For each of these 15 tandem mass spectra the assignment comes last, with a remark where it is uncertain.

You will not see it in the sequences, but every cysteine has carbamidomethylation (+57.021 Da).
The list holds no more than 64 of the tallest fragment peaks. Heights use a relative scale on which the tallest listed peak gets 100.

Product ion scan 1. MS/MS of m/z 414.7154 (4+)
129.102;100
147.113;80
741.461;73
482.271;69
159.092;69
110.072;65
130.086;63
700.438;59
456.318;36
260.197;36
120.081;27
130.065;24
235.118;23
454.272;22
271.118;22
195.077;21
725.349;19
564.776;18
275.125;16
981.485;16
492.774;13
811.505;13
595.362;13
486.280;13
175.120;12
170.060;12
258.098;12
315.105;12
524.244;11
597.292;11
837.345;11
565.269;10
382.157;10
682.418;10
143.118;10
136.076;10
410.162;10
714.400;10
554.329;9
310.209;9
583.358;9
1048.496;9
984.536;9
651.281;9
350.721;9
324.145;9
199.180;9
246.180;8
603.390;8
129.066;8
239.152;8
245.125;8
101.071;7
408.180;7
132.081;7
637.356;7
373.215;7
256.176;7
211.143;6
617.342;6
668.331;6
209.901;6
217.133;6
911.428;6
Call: NPHHWGADVRPEIK (confidence 0.90)
Mods: none
Order not fixed by the main ion series: N1-W5, G6-D8, V9-E12
Identified fragments:
110.072  imm. H
129.102  y1-H2O
130.086  y1-NH3
147.113  y1
159.092  imm. W
195.077  b2-NH3
260.197  y2
482.271  int(VRPE)
492.774  y9^2+
741.461  y6

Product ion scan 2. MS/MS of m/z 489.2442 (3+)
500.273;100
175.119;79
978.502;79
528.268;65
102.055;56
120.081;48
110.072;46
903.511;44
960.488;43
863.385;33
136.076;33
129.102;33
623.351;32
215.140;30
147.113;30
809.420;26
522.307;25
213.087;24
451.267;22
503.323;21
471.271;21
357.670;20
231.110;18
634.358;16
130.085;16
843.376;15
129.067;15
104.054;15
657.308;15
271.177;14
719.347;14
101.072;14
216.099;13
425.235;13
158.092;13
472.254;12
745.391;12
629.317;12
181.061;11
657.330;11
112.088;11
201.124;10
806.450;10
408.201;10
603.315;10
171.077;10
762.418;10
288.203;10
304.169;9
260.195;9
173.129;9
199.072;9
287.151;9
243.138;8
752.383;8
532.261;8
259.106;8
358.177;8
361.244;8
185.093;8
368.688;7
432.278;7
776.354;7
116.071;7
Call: FRSHEGETAYIR (confidence 0.99)
Mods: none
Order not fixed by the main ion series: F1-H4
Identified fragments:
102.055  imm. E
110.072  imm. H
112.088  imm. R-NH3
120.081  imm. F
136.076  imm. Y
158.092  y1-NH3
175.119  y1
271.177  y2-NH3
287.151  b2-NH3
288.203  y2
357.670  b6^2+
451.267  y3
500.273  a4
522.307  y4
528.268  b4
623.351  y5
629.317  a5
657.308  b5
809.420  y7
843.376  b7

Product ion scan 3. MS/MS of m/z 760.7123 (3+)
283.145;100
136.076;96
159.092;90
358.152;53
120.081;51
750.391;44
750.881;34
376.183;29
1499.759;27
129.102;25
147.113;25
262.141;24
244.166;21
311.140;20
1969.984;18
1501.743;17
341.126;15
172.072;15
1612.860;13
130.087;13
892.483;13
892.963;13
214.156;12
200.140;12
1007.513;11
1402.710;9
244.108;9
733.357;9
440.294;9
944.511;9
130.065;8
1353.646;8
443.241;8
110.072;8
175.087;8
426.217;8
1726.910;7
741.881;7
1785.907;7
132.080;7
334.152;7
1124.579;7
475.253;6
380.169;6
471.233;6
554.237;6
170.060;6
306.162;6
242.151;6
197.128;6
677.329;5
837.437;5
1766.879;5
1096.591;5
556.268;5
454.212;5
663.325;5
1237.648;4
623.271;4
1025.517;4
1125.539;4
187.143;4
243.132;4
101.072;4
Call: YFWGNLPGMNRPLASTVNDK (confidence 0.99)
Mods: none
Order not fixed by the main ion series: Y1-F2, W3-G4, G8-R11, P12-A14, S15-T16
Identified fragments:
120.081  imm. F
129.102  y1-H2O
130.087  y1-NH3
136.076  imm. Y
147.113  y1
159.092  imm. W
172.072  int(GN)
244.108  int(WG)
262.141  y2
283.145  a2
311.140  b2
358.152  int(WGN)
376.183  y3
471.233  int(WGNL)
475.253  y4
554.237  b4
556.268  int(PGMNR)
663.325  y6
741.881  y14-NH3^2+
750.391  y14^2+
944.511  y9
1402.710  y13
1499.759  y14
1612.860  y15
1726.910  y16
1766.879  y17-NH3
1969.984  y18

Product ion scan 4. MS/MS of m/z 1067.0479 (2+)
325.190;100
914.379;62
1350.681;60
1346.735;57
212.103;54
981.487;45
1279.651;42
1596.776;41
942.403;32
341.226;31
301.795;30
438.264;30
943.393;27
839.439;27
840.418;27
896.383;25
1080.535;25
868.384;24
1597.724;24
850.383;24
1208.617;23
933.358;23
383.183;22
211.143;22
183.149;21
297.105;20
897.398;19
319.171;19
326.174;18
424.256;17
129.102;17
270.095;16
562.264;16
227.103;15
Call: LPNLVDMAAQVAAGMAYIER (confidence 0.90)
Mods: none
Order not fixed by the main ion series: L1-P2, D6-M7, A12-R20
Identified fragments:
183.149  a2
211.143  b2
325.190  b3
424.256  int(PNLV)
438.264  b4
981.487  y9
1080.535  y10
1208.617  y11
1279.651  y12
1350.681  y13
1596.776  y15

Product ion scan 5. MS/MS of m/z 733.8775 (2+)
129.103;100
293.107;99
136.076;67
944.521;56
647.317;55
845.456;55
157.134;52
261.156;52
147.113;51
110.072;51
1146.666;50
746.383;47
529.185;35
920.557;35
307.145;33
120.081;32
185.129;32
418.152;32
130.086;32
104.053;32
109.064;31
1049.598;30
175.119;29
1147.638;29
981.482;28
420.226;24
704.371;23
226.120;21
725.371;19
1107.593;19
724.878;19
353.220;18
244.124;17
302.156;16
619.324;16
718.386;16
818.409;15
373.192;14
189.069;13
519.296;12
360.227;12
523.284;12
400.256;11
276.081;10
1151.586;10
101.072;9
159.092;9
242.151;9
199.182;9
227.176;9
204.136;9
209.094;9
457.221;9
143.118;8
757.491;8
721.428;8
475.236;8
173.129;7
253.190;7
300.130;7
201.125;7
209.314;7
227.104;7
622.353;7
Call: ALMGLYNGQVLCK (confidence 0.99)
Mods: only the fixed ones
Order not fixed by the main ion series: A1-L2, G8-Q9
Identified fragments:
101.072  imm. Q
104.053  imm. M
129.103  y1-H2O
130.086  y1-NH3
136.076  imm. Y
147.113  y1
157.134  a2
185.129  b2
300.130  int(NGQ)
302.156  int(LMG)
307.145  y2
373.192  b4
420.226  y3
519.296  y4
704.371  y6
724.878  precursor-H2O^2+
725.371  precursor-NH3^2+
818.409  y7
981.482  y8
1151.586  y10

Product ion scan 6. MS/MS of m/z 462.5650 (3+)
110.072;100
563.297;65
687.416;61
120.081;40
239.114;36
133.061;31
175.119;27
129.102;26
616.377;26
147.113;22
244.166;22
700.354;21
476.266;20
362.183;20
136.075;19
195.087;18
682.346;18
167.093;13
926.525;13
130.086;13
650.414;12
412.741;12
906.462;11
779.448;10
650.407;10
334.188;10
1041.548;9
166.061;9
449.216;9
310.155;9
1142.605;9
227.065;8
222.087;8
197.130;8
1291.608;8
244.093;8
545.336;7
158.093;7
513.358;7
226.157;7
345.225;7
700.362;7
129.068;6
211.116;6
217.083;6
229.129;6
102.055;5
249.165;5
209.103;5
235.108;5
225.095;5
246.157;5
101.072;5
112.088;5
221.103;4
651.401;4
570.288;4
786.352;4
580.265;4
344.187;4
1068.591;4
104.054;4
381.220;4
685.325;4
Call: DQTDFEHRIPK (confidence 0.99)
Mods: none
Order not fixed by the main ion series: D1-Q2, R8-I9
Identified fragments:
101.072  imm. Q
102.055  imm. E
110.072  imm. H
112.088  imm. R-NH3
120.081  imm. F
129.102  y1-H2O
130.086  y1-NH3
147.113  y1
226.157  y2-H2O
227.065  b2-NH3
244.093  b2
244.166  y2
381.220  y6-H2O^2+
513.358  y4
563.297  y9-NH3^2+
650.407  y5
779.448  y6
926.525  y7
1041.548  y8
1142.605  y9

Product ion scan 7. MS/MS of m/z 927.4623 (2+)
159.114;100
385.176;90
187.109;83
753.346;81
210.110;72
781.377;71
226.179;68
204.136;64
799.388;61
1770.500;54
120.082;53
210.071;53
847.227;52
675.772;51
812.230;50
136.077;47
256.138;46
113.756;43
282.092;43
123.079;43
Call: SVSELPIMHQDWLNGK (confidence 0.60); or none of these (confidence 0.40)
Identified fragments:
159.114  a2
187.109  b2
204.136  y2
385.176  b4-H2O

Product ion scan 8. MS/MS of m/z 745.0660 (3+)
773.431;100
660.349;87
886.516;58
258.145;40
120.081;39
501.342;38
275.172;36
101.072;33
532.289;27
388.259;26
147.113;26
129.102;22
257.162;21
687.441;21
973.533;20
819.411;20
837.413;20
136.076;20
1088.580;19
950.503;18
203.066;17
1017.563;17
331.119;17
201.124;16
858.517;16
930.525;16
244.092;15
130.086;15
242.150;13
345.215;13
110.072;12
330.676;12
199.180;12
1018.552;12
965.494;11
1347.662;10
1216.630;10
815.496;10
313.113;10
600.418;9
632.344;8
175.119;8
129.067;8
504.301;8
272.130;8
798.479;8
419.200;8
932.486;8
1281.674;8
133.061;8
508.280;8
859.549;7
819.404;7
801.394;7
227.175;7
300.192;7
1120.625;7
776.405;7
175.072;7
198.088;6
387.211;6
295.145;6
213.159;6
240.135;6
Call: DRFIQLLSDQSDQSVLIQK (confidence 0.99)
Mods: none
Order not fixed by the main ion series: D1-R2
Identified fragments:
101.072  imm. Q
120.081  imm. F
129.102  y1-H2O
130.086  y1-NH3
147.113  y1
175.072  int(SD-CO)
199.180  int(LL-CO)
201.124  int(LS)
203.066  int(SD)
213.159  int(VL)
227.175  int(LL)
242.150  int(IQ)
244.092  int(DQ)
257.162  y2-H2O
258.145  y2-NH3
272.130  b2
275.172  y2
300.192  int(SVL)
330.676  b5^2+
388.259  y3
419.200  b3
501.342  y4
532.289  b4
600.418  y5
660.349  b5
687.441  y6
773.431  b6
798.479  y7-NH3
815.496  y7
858.517  a7
886.516  b7
930.525  y8
973.533  b8
1017.563  y9
1088.580  b9
1216.630  b10
1347.662  y12

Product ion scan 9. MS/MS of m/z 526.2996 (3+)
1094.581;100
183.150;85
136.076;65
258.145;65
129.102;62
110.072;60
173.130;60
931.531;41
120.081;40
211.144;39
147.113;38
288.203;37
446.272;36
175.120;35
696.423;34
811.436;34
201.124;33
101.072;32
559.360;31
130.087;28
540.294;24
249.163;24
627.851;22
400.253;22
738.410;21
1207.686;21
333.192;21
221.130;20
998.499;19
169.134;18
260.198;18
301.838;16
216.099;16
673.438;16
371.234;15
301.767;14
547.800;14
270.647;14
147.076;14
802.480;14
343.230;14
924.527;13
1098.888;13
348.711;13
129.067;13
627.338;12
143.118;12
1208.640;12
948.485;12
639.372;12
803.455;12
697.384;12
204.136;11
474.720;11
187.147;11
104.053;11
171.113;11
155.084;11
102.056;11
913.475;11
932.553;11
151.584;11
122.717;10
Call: IPLTNNLDHLLASR (confidence 0.99)
Mods: none
Order not fixed by the main ion series: I1-P2, T4-N6, A12-S13
Identified fragments:
110.072  imm. H
175.120  y1
183.150  a2
211.144  b2
333.192  y3
348.711  y6^2+
446.272  y4
559.360  y5
627.338  y11^2+
696.423  y6
811.436  y7
924.527  y8

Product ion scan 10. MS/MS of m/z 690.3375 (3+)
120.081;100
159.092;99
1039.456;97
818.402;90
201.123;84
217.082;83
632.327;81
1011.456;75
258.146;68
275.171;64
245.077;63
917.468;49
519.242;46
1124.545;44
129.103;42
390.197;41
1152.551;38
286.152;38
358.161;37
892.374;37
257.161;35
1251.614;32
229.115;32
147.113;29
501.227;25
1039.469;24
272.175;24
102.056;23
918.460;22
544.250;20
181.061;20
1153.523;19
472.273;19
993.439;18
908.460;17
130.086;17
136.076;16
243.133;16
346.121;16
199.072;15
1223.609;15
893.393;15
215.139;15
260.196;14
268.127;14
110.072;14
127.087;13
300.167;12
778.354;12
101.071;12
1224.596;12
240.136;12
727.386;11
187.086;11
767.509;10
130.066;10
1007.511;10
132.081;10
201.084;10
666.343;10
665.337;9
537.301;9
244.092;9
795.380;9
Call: DETEFRNFIVWLEDQK (confidence 0.99)
Mods: none
Order not fixed by the main ion series: D1-E2, E4-N7
Identified fragments:
101.071  imm. Q
102.056  imm. E
120.081  imm. F
129.103  y1-H2O
130.086  y1-NH3
147.113  y1
159.092  imm. W
187.086  y3-NH3^2+
215.139  int(LE-CO)
217.082  a2
243.133  int(LE)
244.092  int(DQ)
245.077  b2
257.161  y2-H2O
258.146  y2-NH3
275.171  y2
346.121  b3
358.161  int(LED)
390.197  y3
501.227  y4-H2O
519.242  y4
632.327  y5
818.402  y6
892.374  b7
917.468  y7
1011.456  a8
1039.456  b8
1124.545  a9
1152.551  b9
1223.609  a10
1251.614  b10

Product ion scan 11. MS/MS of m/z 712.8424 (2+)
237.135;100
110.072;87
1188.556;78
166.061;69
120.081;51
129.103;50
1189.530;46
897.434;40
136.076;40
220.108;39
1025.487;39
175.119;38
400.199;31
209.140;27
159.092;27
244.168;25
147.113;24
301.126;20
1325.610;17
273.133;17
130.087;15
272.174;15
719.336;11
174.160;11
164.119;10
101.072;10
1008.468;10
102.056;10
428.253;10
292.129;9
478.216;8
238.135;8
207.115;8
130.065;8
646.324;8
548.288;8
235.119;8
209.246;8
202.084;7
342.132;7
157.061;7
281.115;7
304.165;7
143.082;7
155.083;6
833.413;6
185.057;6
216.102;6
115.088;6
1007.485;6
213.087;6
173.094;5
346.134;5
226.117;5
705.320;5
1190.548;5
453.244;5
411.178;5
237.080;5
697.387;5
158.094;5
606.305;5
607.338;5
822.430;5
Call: VHYQWYLMER (confidence 0.99)
Mods: none
Order not fixed by the main ion series: W5-Y6, L7-M8
Identified fragments:
101.072  imm. Q
102.056  imm. E
110.072  imm. H
136.076  imm. Y
158.094  y1-NH3
159.092  imm. W
175.119  y1
209.140  a2
237.135  b2
292.129  int(YQ)
304.165  y2
400.199  b3
548.288  y4
897.434  y6
1007.485  y7-H2O
1008.468  y7-NH3
1025.487  y7
1188.556  y8
1325.610  y9

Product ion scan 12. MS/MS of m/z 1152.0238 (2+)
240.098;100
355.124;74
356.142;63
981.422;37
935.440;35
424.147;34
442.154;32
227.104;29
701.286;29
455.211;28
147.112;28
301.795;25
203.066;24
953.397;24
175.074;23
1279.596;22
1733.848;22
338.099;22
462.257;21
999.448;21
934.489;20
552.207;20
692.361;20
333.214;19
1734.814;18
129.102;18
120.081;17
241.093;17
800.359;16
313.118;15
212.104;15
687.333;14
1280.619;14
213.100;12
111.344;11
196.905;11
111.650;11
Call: [-17.0265]-QQDSQPEEVMDVLEMVESVK (confidence 0.90)
Mods: cyclisation to pyroglutamate on the N-terminus
Order not fixed by the main ion series: Q1-Q2, P6-V12, L13-E14, M15-V16, S18-V19
Identified fragments:
129.102  y1-H2O
147.112  y1
203.066  int(DS)
212.104  a2
227.104  int(PE)
240.098  b2
333.214  y3
338.099  b3-NH3
355.124  b3
356.142  int(PEE)
424.147  b4-H2O
442.154  b4
455.211  int(PEEV)
462.257  y4
552.207  b5-H2O
692.361  y6
934.489  y8
1733.848  y15

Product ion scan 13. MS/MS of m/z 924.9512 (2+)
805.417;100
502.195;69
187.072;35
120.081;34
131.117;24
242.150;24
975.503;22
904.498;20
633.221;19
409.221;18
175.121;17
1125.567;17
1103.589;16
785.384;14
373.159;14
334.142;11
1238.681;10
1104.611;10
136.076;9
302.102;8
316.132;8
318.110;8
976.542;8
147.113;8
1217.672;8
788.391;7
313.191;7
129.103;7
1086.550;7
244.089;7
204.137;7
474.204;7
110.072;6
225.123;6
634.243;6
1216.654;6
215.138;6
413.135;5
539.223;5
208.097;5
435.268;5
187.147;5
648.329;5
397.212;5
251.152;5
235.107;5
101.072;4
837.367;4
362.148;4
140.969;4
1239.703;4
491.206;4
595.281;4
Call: [-17.0265]-QGFGEMLQAVPLADSFR (confidence 0.99)
Mods: cyclisation to pyroglutamate on the N-terminus
Order not fixed by the main ion series: Q1-F3, G4-E5, Q8-A9, P11-L12, A13-D14, S15-F16
Identified fragments:
101.072  imm. Q
120.081  imm. F
175.121  y1
187.072  int(GE)
235.107  int(SF)
242.150  int(LQ)
316.132  b3
318.110  int(GEM)
334.142  int(FGE)
397.212  int(PLAD)
409.221  y3
502.195  b5
595.281  y5
633.221  b6
788.391  y7-NH3
805.417  y7
904.498  y8
1086.550  y10-NH3
1103.589  y10
1216.654  y11

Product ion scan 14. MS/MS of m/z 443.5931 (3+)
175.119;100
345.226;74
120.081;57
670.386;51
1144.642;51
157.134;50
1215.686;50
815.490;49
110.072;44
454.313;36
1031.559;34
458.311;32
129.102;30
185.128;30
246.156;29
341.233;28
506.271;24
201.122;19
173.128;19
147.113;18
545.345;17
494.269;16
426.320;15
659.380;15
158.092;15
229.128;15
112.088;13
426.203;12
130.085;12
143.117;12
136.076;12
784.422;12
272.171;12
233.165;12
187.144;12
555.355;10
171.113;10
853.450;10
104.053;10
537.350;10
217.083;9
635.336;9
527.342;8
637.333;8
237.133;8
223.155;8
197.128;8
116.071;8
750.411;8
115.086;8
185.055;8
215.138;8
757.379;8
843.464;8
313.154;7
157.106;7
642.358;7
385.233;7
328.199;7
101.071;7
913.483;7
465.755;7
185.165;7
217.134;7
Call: RIALTDNSLVAR (confidence 0.99)
Mods: none
Order not fixed by the main ion series: R1-A3
Identified fragments:
112.088  imm. R-NH3
158.092  y1-NH3
175.119  y1
229.128  y2-NH3
246.156  y2
328.199  y3-NH3
341.233  b3
345.226  y3
426.320  a4
454.313  b4
458.311  y4
537.350  b5-H2O
545.345  y5
555.355  b5
642.358  y6-NH3
659.380  y6
670.386  b6
757.379  y7-NH3
784.422  b7
853.450  b8-H2O

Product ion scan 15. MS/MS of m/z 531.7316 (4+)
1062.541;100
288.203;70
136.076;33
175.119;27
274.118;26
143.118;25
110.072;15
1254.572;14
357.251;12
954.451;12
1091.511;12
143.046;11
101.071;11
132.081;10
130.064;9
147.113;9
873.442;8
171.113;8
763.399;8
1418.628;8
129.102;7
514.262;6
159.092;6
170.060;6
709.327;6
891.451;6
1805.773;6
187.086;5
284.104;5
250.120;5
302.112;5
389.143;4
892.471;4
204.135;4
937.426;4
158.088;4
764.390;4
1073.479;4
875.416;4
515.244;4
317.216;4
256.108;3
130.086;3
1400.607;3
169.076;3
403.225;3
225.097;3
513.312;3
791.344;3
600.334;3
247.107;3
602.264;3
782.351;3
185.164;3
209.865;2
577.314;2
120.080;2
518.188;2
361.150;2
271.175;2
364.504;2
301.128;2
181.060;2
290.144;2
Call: DWQNYYYHHQQDRDR (confidence 0.99)
Mods: none
Order not fixed by the main ion series: D1-W2, Q3-Y5, H9-R13
Identified fragments:
101.071  imm. Q
110.072  imm. H
136.076  imm. Y
159.092  imm. W
175.119  y1
274.118  a2
284.104  b2-H2O
290.144  y2
302.112  b2
364.504  y8^3+
709.327  y10^2+
782.351  y11-NH3^2+
937.426  y7-NH3
954.451  y7
1073.479  y8-H2O
1091.511  y8
1254.572  y9
1400.607  y10-NH3
1805.773  y13-NH3

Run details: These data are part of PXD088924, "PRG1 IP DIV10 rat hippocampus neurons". Sample source (organism): Rattus norvegicus. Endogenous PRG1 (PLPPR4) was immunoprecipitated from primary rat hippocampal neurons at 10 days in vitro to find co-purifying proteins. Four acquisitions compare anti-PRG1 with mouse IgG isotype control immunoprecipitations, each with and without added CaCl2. Proteins were proteolysed with trypsin. The spectra were recorded on Q Exactive HF-X. Multiply charged fragments may be listed at their singly charged m/z, since the data were charge-deconvoluted.